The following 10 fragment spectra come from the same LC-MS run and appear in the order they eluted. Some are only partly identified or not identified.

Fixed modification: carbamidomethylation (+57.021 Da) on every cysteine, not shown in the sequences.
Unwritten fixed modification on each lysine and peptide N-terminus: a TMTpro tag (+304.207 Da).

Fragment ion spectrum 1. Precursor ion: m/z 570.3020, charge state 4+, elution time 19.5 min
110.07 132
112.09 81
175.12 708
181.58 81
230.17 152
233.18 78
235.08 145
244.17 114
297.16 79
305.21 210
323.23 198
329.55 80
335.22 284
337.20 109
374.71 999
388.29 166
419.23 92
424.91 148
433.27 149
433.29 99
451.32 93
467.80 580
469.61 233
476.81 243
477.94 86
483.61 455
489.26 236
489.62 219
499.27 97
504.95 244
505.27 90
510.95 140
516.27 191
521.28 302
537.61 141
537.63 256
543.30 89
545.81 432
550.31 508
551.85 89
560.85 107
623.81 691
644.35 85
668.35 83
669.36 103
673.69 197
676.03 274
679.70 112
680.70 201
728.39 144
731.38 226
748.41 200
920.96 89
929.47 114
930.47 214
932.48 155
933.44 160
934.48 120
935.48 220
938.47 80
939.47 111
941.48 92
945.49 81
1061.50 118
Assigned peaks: 112.09 = immonium R-NH3, 175.12 = y1, 297.16 = int PAQ, 305.21 = cleaved tag, 374.71 = y6 2+, 433.27 = b1, 433.29 = b2 2+, 467.80 = b3-H3PO4 2+, 543.30 = y4-NH3, 545.81 = p-H3PO4 4+, 551.85 = b5-H3PO4 2+, 623.81 = y11 2+, 644.35 = y5-NH3, 731.38 = y6-NH3, 748.41 = y6, 933.44 = y8-NH3, 1061.50 = y9-NH3
Candidates, best first:
#1 QKS(+79.97)PAQSDSTTQRR (very likely)
Formula: C78[13C]14H159N26[15N]4O34P
Share of listed intensity explained: 39%
Cleavages seen: 5 of 13

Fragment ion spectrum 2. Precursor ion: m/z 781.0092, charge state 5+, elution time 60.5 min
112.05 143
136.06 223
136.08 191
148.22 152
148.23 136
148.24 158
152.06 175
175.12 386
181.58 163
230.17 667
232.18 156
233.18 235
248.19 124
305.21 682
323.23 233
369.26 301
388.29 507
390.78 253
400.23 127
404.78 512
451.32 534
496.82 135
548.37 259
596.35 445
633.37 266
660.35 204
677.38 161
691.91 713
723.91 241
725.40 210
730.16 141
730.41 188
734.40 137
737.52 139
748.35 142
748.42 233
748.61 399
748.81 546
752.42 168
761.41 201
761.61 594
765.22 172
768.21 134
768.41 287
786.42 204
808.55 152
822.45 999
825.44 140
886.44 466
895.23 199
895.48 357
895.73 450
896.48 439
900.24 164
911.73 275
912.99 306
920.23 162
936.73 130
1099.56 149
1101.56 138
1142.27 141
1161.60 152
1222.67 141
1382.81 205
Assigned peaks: 175.12 = y1, 305.21 = cleaved tag, 369.26 = b1 2+, 400.23 = y4-CH4SO, 404.78 = b2 2+, 496.82 = b4 2+, 596.35 = y6-CH4SO, 633.37 = b7 2+, 660.35 = y6, 691.91 = y11-CH4SO 2+, 723.91 = y11 2+, 725.40 = b9-H2O 2+, 734.40 = b9 2+, 737.52 = b1, 761.41 = p-H3PO4 5+, 761.61 = p-H3PO4 5+ 13C, 768.21 = p-CH4SO 5+, 768.41 = p-CH4SO 5+ 13C, 808.55 = b2, 822.45 = y8-CH4SO, 886.44 = y8, 1161.60 = b14-H2O 2+, 1382.81 = y11-CH4SO
Candidates, best first:
#1 KAPSASDSDSKADS(+79.97)DGAKPEPVAM(+15.99)AR (toss-up)
#2 KAPSASDSDS(+79.97)KADSDGAKPEPVAM(+15.99)AR (long shot)
#3 KAPSASDS(+79.97)DSKADSDGAKPEPVAM(+15.99)AR (long shot)

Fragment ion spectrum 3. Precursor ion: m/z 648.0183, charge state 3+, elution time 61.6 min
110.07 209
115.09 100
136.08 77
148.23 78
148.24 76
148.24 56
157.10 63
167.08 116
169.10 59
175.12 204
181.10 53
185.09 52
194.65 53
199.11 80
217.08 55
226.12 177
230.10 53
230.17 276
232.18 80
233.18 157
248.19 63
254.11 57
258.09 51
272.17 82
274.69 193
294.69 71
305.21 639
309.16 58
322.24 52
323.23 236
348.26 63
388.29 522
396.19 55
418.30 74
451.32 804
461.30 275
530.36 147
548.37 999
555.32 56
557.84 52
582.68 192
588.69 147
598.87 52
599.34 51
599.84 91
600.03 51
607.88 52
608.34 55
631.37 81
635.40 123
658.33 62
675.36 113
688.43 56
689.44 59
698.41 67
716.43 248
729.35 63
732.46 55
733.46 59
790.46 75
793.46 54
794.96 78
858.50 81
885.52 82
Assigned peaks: 110.07 = immonium H, 274.69 = y2 2+, 305.21 = cleaved tag, 451.32 = y1, 530.36 = y2-H2O, 548.37 = y2, 635.40 = y3
Candidates, best first:
#1 HVDS(+79.97)LSQRSPK (toss-up)
#2 HVDSLSQRS(+79.97)PK (long shot)
#3 HVDSLS(+79.97)QRSPK (long shot)

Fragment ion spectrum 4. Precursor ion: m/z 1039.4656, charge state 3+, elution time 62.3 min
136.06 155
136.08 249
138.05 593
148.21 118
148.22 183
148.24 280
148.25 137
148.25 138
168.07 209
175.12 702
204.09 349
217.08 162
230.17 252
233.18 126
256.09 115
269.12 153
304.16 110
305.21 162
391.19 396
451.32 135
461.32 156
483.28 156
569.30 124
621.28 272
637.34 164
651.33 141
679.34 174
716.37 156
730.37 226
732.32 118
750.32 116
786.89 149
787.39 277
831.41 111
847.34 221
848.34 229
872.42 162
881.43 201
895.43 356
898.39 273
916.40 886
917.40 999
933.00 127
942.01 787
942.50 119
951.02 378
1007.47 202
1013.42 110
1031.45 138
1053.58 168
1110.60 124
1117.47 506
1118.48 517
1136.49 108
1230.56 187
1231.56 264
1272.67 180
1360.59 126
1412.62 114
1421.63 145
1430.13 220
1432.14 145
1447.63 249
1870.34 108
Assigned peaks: 136.08 = immonium Y, 175.12 = y1, 269.12 = int GPN, 304.16 = y2, 305.21 = cleaved tag, 391.19 = y3, 461.32 = b1, 569.30 = b8 2+, 621.28 = y5, 679.34 = b10 2+, 732.32 = y6-H2O, 750.32 = y6, 786.89 = b12 2+, 787.39 = b12 2+ 13C, 916.40 = y8-H3PO4, 917.40 = y8-H3PO4 13C, 1117.47 = y10-H3PO4, 1118.48 = y10-H3PO4 13C, 1230.56 = y11-H3PO4, 1231.56 = y11-H3PO4 13C
Candidates, best first:
#1 RGPNYTSGYGTNSELSNPS(+79.97)ETESER (near certain)
Formula: C119[13C]7H196N35[15N]2O53P
Share of listed intensity explained: 42%
Cleavages seen: 9 of 24

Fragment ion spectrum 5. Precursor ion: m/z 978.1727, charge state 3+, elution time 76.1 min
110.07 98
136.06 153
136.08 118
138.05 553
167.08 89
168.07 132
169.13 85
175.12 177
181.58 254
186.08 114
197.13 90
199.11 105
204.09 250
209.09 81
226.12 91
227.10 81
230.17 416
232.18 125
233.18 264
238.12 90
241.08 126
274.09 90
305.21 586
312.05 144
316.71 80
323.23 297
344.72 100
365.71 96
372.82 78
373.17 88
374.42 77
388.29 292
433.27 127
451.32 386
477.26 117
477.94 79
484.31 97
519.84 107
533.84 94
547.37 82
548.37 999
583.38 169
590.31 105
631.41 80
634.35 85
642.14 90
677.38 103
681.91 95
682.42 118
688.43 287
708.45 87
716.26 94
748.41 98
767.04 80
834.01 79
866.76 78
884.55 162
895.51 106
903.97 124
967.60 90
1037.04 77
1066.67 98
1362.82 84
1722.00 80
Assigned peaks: 305.21 = cleaved tag, 344.72 = y4-H3PO4 2+, 451.32 = y1, 484.31 = b3 2+, 533.84 = b4 2+, 548.37 = y2, 583.38 = b5 2+, 631.41 = y3-H3PO4, 688.43 = y4-H3PO4, 884.55 = y6-H3PO4, 967.60 = b3, 1066.67 = b4, 1362.82 = b7-CH4SO
Candidates, best first:
#1 KTEVVM(+15.99)NSQQT(+79.97)PVGT(+79.97)PK (toss-up)
#2 KTEVVM(+15.99)NS(+79.97)QQTPVGT(+79.97)PK (toss-up)

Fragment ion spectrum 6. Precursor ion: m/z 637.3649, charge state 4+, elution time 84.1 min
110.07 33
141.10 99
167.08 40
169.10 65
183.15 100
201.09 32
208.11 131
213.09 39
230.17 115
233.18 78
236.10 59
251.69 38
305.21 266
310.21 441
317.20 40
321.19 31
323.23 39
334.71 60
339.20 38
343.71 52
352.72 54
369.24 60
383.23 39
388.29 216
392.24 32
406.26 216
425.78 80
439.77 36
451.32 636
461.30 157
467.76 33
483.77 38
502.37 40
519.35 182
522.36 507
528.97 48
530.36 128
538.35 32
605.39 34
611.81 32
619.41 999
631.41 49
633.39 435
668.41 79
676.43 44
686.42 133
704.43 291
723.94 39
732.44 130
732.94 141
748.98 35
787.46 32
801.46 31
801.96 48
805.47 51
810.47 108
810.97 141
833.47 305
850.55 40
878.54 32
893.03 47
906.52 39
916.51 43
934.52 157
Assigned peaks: 141.10 = int PA-CO, 169.10 = int PA, 201.09 = int AE, 305.21 = cleaved tag, 310.21 = y3 2+, 406.26 = b1, 451.32 = y1, 502.37 = int PK-CO, 519.35 = b2, 522.36 = y2, 530.36 = int PK, 605.39 = a3, 619.41 = y3, 631.41 = int TPK, 633.39 = b3, 676.43 = a4, 686.42 = b4-H2O, 704.43 = b4, 732.44 = b8 2+, 732.94 = b8 2+ 13C, 805.47 = a5, 810.47 = b10-H3PO4 2+, 810.97 = b10-H3PO4 2+ 13C, 833.47 = b5, 906.52 = a6, 916.51 = b6-H2O, 934.52 = b6
Candidates, best first:
#1 TLNAETPKSS(+79.97)PLPAK (very likely)
#2 TLNAETPKS(+79.97)SPLPAK (long shot)
Formula: C92[13C]21H192N21[15N]6O35P
Share of listed intensity explained: 73%
Cleavages seen: 10 of 14

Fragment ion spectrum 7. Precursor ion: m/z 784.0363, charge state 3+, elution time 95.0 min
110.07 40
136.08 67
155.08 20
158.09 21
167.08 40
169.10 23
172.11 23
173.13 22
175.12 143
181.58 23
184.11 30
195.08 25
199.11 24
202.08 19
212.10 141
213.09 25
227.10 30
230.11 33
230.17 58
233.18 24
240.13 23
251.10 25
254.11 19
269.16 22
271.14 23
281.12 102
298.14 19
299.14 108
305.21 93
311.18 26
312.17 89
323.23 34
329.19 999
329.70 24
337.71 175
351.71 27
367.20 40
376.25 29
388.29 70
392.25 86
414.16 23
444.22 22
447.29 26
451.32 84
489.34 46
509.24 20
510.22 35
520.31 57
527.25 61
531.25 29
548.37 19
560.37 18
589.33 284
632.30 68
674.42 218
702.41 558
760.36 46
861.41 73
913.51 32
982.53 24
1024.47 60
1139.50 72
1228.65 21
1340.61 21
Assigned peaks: 136.08 = immonium Y, 155.08 = int PG, 158.09 = y1-NH3, 175.12 = y1, 184.11 = int PN-CO, 202.08 = int NS, 212.10 = int PN, 213.09 = int DP, 230.11 = int TQ, 281.12 = int PNS-H2O, 299.14 = int PNS, 305.21 = cleaved tag, 311.18 = y3-H2O, 312.17 = y3-NH3, 329.19 = y3, 392.25 = b1, 444.22 = y4, 520.31 = b2, 527.25 = int PNSLD, 531.25 = y5, 589.33 = b3-H3PO4, 632.30 = y6, 702.41 = b4-H3PO4, 760.36 = y7, 861.41 = y8, 913.51 = b6-H3PO4, 1024.47 = y9, 1139.50 = y10, 1228.65 = b9-H3PO4
Candidates, best first:
#1 SQS(+79.97)LPNSLDYTQTSDPGR (near certain)
Formula: C89[13C]7H154N25[15N]2O39P
Share of listed intensity explained: 71%
Cleavages seen: 11 of 17

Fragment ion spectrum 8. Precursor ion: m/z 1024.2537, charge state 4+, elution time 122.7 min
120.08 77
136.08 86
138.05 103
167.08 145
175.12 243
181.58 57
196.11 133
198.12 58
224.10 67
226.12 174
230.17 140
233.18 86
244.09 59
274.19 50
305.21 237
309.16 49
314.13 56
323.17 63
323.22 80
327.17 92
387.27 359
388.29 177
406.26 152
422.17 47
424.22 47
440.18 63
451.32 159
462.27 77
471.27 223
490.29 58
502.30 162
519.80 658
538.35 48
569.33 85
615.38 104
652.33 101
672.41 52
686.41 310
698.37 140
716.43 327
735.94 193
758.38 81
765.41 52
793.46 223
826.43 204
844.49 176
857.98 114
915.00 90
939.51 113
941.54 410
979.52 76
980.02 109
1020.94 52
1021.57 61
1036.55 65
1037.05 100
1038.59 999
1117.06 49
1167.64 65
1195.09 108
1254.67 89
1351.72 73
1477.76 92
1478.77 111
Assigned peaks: 136.08 = immonium Y, 175.12 = y1, 198.12 = int PQ-CO, 226.12 = int PQ, 244.09 = int EN, 274.19 = y2, 305.21 = cleaved tag, 309.16 = int PQT-H2O, 314.13 = int PSE, 323.17 = int PPQ, 327.17 = int PQT, 387.27 = y3, 406.26 = b1, 424.22 = int PPQT, 462.27 = y8-H2O 2+, 471.27 = y8 2+, 502.30 = y4, 519.80 = y9 2+, 569.33 = b2, 615.38 = y5, 652.33 = int PPQTLD, 686.41 = b6 2+, 698.37 = b3, 716.43 = y6, 735.94 = b7 2+, 793.46 = b8 2+, 826.43 = b4, 844.49 = y7, 857.98 = b9 2+, 915.00 = b10 2+, 939.51 = b5, 941.54 = y8, 979.52 = b11 2+, 980.02 = b11 2+ 13C, 1021.57 = y9-NH3, 1036.55 = b12 2+, 1037.05 = b12 2+ 13C, 1038.59 = y9, 1167.64 = y10, 1195.09 = b15-NH3 2+, 1254.67 = y11, 1351.72 = y12, 1477.76 = y14-H3PO4, 1478.77 = y14-H3PO4 13C
Candidates, best first:
#1 TYEQIKVDENENCSSLGS(+79.97)PSEPPQTLDLVR (very likely)
#2 TYEQIKVDENENCSS(+79.97)LGSPSEPPQTLDLVR (long shot)
#3 TYEQIKVDENENCS(+79.97)SLGSPSEPPQTLDLVR (long shot)
Formula: C159[13C]14H280N41[15N]4O64PS
Share of listed intensity explained: 81%
Cleavages seen: 24 of 29

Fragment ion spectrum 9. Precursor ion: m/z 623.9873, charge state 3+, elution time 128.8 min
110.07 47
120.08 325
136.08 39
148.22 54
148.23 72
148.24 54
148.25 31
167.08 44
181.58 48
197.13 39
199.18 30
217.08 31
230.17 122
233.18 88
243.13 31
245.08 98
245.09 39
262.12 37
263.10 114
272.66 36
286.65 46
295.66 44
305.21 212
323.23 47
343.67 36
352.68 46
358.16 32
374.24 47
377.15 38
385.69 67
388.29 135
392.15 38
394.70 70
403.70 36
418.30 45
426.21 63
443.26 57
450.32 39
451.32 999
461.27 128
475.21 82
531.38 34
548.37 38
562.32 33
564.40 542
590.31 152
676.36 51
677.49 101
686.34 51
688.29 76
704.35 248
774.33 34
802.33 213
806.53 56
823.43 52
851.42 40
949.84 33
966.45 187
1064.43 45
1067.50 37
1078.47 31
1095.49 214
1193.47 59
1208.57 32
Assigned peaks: 120.08 = immonium F, 217.08 = int SE, 243.13 = int EL, 245.08 = int DE, 262.12 = int NF, 263.10 = int FD, 305.21 = cleaved tag, 358.16 = int DEL, 377.15 = int NFD, 392.15 = int FDE, 451.32 = y1, 461.27 = b2-H3PO4, 564.40 = y2, 590.31 = b3-H3PO4, 677.49 = y3, 688.29 = b3, 704.35 = b4-H3PO4, 774.33 = a4, 802.33 = b4, 806.53 = y4, 851.42 = b5-H3PO4, 966.45 = b6-H3PO4, 1064.43 = b6, 1095.49 = b7-H3PO4, 1193.47 = b7, 1208.57 = b8-H3PO4
Candidates, best first:
#1 S(+79.97)SENFDELLK (very likely)
#2 SS(+79.97)ENFDELLK (long shot)
Formula: C67[13C]14H131N14[15N]4O29P
Share of listed intensity explained: 68%
Cleavages seen: 6 of 9

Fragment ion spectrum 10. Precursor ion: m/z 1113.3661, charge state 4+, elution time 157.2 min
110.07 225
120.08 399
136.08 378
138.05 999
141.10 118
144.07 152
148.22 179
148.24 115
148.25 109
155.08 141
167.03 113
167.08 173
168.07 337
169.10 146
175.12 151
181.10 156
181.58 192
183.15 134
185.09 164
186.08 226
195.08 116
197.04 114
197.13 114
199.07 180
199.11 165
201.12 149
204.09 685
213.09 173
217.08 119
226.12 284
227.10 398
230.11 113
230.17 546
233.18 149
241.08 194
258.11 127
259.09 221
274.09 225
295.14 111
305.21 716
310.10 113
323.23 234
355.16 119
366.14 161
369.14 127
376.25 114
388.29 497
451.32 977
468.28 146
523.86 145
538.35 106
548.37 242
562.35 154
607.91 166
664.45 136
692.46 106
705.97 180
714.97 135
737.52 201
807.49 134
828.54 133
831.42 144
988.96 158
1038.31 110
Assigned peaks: 305.21 = cleaved tag, 451.32 = y1, 523.86 = b4 2+, 562.35 = y2-NH3, 607.91 = b6 2+, 664.45 = b7 2+, 692.46 = y3, 705.97 = b8-H2O 2+, 714.97 = b8 2+, 737.52 = b1, 807.49 = y4, 828.54 = b10 2+
Candidates, best first:
#1 KPVLPALTINPTIAEGPS(+79.97)PTSEGASEANLVDLQK (toss-up)
#2 KPVLPALTINPT(+79.97)IAEGPSPTSEGASEANLVDLQK (long shot)
#3 KPVLPALTINPTIAEGPSPTSEGAS(+79.97)EANLVDLQK (long shot)
#4 KPVLPALTINPTIAEGPSPTS(+79.97)EGASEANLVDLQK (long shot)

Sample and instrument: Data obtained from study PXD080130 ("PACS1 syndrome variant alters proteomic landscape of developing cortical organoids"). Organism: Homo sapiens. Experimental condition: material: cortical organoids. The peptides result from digestion with trypsin. Instrument and fragmentation method: Orbitrap Fusion Lumos, HCD.